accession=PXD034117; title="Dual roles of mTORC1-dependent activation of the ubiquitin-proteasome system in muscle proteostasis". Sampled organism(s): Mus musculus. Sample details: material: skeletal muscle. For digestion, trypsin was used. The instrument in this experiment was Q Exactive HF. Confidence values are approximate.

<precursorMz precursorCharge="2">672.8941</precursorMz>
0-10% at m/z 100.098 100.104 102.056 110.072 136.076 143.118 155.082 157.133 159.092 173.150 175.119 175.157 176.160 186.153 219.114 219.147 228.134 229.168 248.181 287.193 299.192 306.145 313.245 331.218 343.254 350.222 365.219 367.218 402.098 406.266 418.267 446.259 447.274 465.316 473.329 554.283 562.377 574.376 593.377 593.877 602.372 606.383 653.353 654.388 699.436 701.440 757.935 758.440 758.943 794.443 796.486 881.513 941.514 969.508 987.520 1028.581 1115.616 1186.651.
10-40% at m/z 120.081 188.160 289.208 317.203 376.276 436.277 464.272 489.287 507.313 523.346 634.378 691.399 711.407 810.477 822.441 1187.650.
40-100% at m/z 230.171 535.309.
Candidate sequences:
* (tmt)-SFAVGMFK(tmt) (0.99)
Modifications: a TMT 6/10/11-plex tag on the N-terminus and a TMT 6/10/11-plex tag on K8 | Formula: C58[13C]8H103N11[15N]2O14S | Mass error: +4.4 ppm | Backbone bonds with an ion: 7 of 7 | Taxon: Mus musculus | Observed mass: 1343.774 Da
Labelled peaks: 120.08 immonium F; 219.11 int. FA; 228.13 int. AVG; 230.17 intact tag; 289.21 a1+; 317.20 b1+; 376.28 y1+; 436.28 a2+; 446.26 b2-H2O+; 464.27 b2+; 507.31 a3+; 523.35 y2+; 535.31 b3+; 606.38 a4+; 634.38 b4+; 654.39 y3+; 691.40 b5+; 711.41 y4+; 794.44 a6+; 810.48 y5+; 822.44 b6+; 881.51 y6+; 941.51 a7+; 969.51 b7+; 1028.58 y7+